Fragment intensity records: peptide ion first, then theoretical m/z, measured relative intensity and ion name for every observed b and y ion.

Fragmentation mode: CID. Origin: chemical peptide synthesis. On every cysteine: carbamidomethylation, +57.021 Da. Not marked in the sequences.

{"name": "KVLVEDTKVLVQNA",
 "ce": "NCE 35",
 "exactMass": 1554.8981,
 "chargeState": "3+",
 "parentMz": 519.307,
 "ions": [[204.098, 10, "y2"], [228.171, 2, "b2"], [285.186, 1, "b5²⁺"], [332.156, 10, "y3"], [341.255, 3, "b3"], [342.700, 3, "b6²⁺"], [386.240, 1, "y7²⁺"], [393.224, 4, "b7²⁺"], [431.225, 16, "y4"], [436.764, 4, "y8²⁺"], [440.323, 7, "b4"], [457.271, 9, "b8²⁺"], [494.277, 4, "y9²⁺"], [506.806, 19, "b9²⁺"], [544.309, 4, "y5"], [558.798, 1, "y10²⁺"], [563.348, 43, "b10²⁺"], [569.366, 6, "b5"], [608.333, 2, "y11²⁺"], [612.882, 59, "b11²⁺"], [643.377, 3, "y6"], [664.875, 5, "y12²⁺"], [676.911, 64, "b12²⁺"], [684.393, 8, "b6"], [714.409, 2, "y13²⁺"], [733.932, 100, "b13²⁺"], [785.440, 5, "b7"], [913.535, 2, "b8"]]}

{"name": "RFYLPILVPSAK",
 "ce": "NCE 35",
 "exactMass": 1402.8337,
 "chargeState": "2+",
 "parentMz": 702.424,
 "ions": [[218.150, 1, "y2"], [305.182, 2, "y3"], [402.235, 46, "y4"], [452.276, 3, "b7²⁺"], [467.240, 1, "b3"], [501.303, 8, "y5"], [580.324, 7, "b4"], [593.853, 1, "b10²⁺"], [614.387, 5, "y6"], [624.374, 2, "y11²⁺"], [629.371, 2, "b11²⁺"], [677.377, 5, "b5"], [790.461, 14, "b6"], [824.524, 6, "y8"], [903.545, 19, "b7"], [937.608, 1, "y9"], [1002.614, 100, "b8"], [1100.671, 1, "y10"], [1186.698, 3, "b10"], [1247.740, 2, "y11"], [1257.735, 8, "b11"]]}

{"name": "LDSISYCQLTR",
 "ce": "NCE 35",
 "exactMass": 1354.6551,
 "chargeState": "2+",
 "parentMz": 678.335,
 "ions": [[229.118, 5, "b2"], [276.167, 10, "y2"], [316.150, 7, "b3"], [389.251, 7, "y3"], [429.234, 6, "b4"], [464.221, 2, "y7²⁺"], [516.266, 4, "b5"], [517.309, 10, "y4"], [520.763, 1, "y8²⁺"], [564.279, 14, "y9²⁺"], [839.360, 2, "b7"], [840.403, 31, "y6"], [927.435, 100, "y7"], [967.419, 3, "b8"], [1040.519, 7, "y8"], [1080.503, 7, "b9"], [1127.551, 9, "y9"], [1181.551, 3, "b10"], [1242.578, 1, "y10"]]}

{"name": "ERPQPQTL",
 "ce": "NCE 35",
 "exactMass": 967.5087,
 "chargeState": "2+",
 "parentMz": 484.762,
 "ions": [[233.150, 34, "y2"], [286.151, 46, "b2"], [304.661, 3, "b5²⁺"], [368.690, 7, "b6²⁺"], [383.204, 2, "b3"], [419.214, 100, "b7²⁺"], [420.240, 23, "y7²⁺"], [458.261, 84, "y4"], [511.262, 63, "b4"], [586.320, 2, "y5"], [608.315, 1, "b5"], [683.372, 61, "y6"], [736.374, 38, "b6"], [837.421, 13, "b7"]]}

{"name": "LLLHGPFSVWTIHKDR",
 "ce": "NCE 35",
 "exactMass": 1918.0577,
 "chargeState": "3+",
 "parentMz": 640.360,
 "ions": [[209.624, 1, "y3²⁺"], [227.175, 10, "b2"], [267.674, 1, "b5²⁺"], [278.154, 5, "y4²⁺"], [290.146, 3, "y2"], [334.696, 3, "y5²⁺"], [340.259, 7, "b3"], [385.219, 8, "y6²⁺"], [418.241, 8, "y3"], [433.250, 3, "b8²⁺"], [477.318, 16, "b4"], [478.259, 15, "y7²⁺"], [482.784, 3, "b9²⁺"], [527.793, 31, "y8²⁺"], [534.340, 17, "b5"], [555.300, 33, "y4"], [571.309, 10, "y9²⁺"], [575.824, 17, "b10²⁺"], [626.348, 46, "b11²⁺"], [631.393, 69, "b6"], [668.384, 15, "y5"], [682.890, 9, "b12²⁺"], [693.370, 29, "y11²⁺"], [721.881, 100, "y12²⁺"], [751.419, 13, "b13²⁺"], [769.432, 13, "y6"], [778.461, 6, "b7"], [790.410, 67, "y13²⁺"], [815.467, 9, "b14²⁺"], [846.952, 30, "y14²⁺"], [865.493, 5, "b8"], [872.980, 23, "b15²⁺"], [903.494, 7, "y15²⁺"], [955.511, 9, "y7"], [964.561, 7, "b9"], [1054.579, 3, "y8"], [1150.641, 2, "b10"], [1364.772, 1, "b12"]]}

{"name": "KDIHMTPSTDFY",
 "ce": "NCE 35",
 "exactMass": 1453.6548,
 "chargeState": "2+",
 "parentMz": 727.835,
 "ions": [[244.129, 2, "b2"], [329.150, 12, "y2"], [357.213, 4, "b3"], [363.684, 2, "b6²⁺"], [494.272, 16, "b4"], [545.224, 6, "y4"], [549.732, 3, "y9²⁺"], [563.763, 39, "b10²⁺"], [606.274, 3, "y10²⁺"], [625.313, 43, "b5"], [632.256, 3, "y5"], [637.298, 100, "b11²⁺"], [663.787, 2, "y11²⁺"], [823.413, 2, "b7"], [830.357, 41, "y7"], [910.445, 5, "b8"], [961.397, 9, "y8"], [1011.493, 6, "b9"], [1098.456, 8, "y9"], [1126.520, 27, "b10"], [1211.540, 5, "y10"], [1273.588, 3, "b11"], [1326.567, 3, "y11"]]}

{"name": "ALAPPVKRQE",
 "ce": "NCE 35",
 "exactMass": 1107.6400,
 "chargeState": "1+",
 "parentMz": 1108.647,
 "ions": [[432.220, 5, "y3"], [450.271, 2, "b5"], [549.340, 8, "b6"], [560.315, 6, "y4"], [659.383, 1, "y5"], [677.434, 1, "b7"], [756.436, 7, "y6"], [833.536, 58, "b8"], [853.489, 100, "y7"], [924.526, 14, "y8"], [961.594, 58, "b9"], [1037.610, 2, "y9"]]}

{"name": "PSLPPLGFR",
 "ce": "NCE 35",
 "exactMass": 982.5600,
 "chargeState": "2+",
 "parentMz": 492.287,
 "ions": [[185.092, 7, "b2"], [295.176, 1, "y5²⁺"], [298.176, 13, "b3"], [343.703, 25, "y6²⁺"], [379.209, 2, "y3"], [395.229, 3, "b4"], [400.245, 10, "y7²⁺"], [443.761, 4, "y8²⁺"], [589.346, 10, "y5"], [686.398, 100, "y6"], [799.482, 15, "y7"], [886.515, 6, "y8"]]}

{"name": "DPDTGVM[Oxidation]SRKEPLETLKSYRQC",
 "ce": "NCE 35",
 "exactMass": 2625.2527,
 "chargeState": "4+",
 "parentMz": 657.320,
 "ions": [[213.087, 4, "b2"], [328.114, 6, "b3"], [411.524, 4, "b11³⁺"], [421.203, 4, "y6²⁺"], [429.162, 4, "b4"], [528.269, 8, "y8²⁺"], [585.251, 2, "b6"], [616.782, 2, "b11²⁺"], [626.271, 6, "y4"], [632.332, 8, "y15³⁺"], [638.659, 14, "b17³⁺"], [681.343, 10, "y16³⁺"], [697.858, 8, "y11²⁺"], [713.304, 18, "y5"], [714.366, 24, "y17³⁺"], [762.380, 4, "y12²⁺"], [767.056, 96, "y19³⁺"], [786.372, 2, "b14²⁺"], [805.398, 100, "y20³⁺"], [826.427, 2, "y13²⁺"], [837.749, 2, "y21³⁺"], [841.398, 6, "y6"], [893.438, 4, "b16²⁺"]]}

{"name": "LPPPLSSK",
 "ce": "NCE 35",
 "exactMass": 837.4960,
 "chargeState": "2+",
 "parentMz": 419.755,
 "ions": [[211.144, 23, "b2"], [314.687, 16, "y6²⁺"], [363.213, 47, "y7²⁺"], [531.314, 3, "y5"], [628.366, 100, "y6"], [725.419, 4, "y7"]]}

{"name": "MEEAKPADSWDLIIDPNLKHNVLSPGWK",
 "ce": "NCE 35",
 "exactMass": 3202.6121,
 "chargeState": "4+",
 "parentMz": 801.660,
 "ions": [[261.090, 3, "b2"], [333.192, 1, "y2"], [389.221, 2, "y10³⁺"], [390.214, 3, "y3"], [461.170, 7, "b4"], [487.266, 6, "y4"], [497.281, 6, "y13³⁺"], [519.280, 1, "y9²⁺"], [535.623, 1, "y14³⁺"], [573.250, 5, "b10²⁺"], [574.298, 7, "y5"], [589.265, 9, "b5"], [611.012, 3, "y16³⁺"], [630.764, 14, "b11²⁺"], [639.870, 3, "y11²⁺"], [648.707, 5, "y17³⁺"], [687.382, 25, "y6"], [696.891, 4, "y12²⁺"], [723.030, 2, "b19³⁺"], [743.848, 10, "b13²⁺"], [745.417, 79, "y13²⁺"], [749.076, 8, "y19³⁺"], [757.355, 5, "b7"], [768.716, 6, "b20³⁺"], [778.086, 7, "y20³⁺"], [786.451, 11, "y7"], [806.730, 2, "b21³⁺"], [816.429, 2, "y21³⁺"], [839.753, 8, "b22³⁺"], [840.108, 2, "y22³⁺"], [857.903, 4, "b15²⁺"], [859.473, 100, "y15²⁺"], [872.382, 21, "b8"], [877.448, 18, "b23³⁺"], [900.494, 6, "y8"], [906.430, 2, "b16²⁺"], [915.157, 12, "y24³⁺"], [916.015, 57, "y16²⁺"], [938.809, 15, "b25³⁺"], [957.816, 2, "b26³⁺"], [959.414, 9, "b9"], [963.451, 3, "b17²⁺"], [972.557, 23, "y17²⁺"], [981.850, 6, "y26³⁺"], [1019.993, 3, "b18²⁺"], [1024.865, 9, "y27³⁺"], [1030.070, 18, "y18²⁺"], [1037.553, 8, "y9"], [1084.041, 1, "b19²⁺"], [1123.110, 4, "y19²⁺"], [1145.493, 5, "b10"], [1165.648, 2, "y10"], [1166.626, 1, "y20²⁺"], [1260.520, 7, "b11"], [1308.184, 3, "y23²⁺"], [1359.184, 2, "b24²⁺"], [1373.604, 8, "b12"]]}

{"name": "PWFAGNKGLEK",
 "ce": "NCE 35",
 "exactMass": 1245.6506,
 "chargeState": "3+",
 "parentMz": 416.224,
 "ions": [[147.113, 9, "y1"], [276.155, 4, "y2"], [284.139, 44, "b2"], [287.682, 3, "y5²⁺"], [344.703, 4, "y6²⁺"], [373.214, 5, "y7²⁺"], [389.239, 5, "y3"], [401.206, 5, "b7²⁺"], [408.732, 16, "y8²⁺"], [429.716, 3, "b8²⁺"], [431.208, 11, "b3"], [446.261, 36, "y4"], [482.267, 100, "y9²⁺"], [486.259, 7, "b9²⁺"], [502.245, 13, "b4"], [550.780, 18, "b10²⁺"], [559.266, 18, "b5"], [574.356, 5, "y5"], [575.306, 49, "y10²⁺"], [673.309, 4, "b6"], [688.399, 3, "y6"], [745.420, 6, "y7"], [816.457, 7, "y8"], [971.510, 1, "b9"]]}

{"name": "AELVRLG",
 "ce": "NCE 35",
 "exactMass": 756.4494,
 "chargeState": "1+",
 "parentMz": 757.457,
 "ions": [[314.171, 17, "b3"], [345.224, 4, "y3"], [413.239, 8, "b4"], [444.293, 4, "y4"], [557.377, 100, "y5"], [569.341, 63, "b5"], [682.425, 39, "b6"], [686.420, 2, "y6"]]}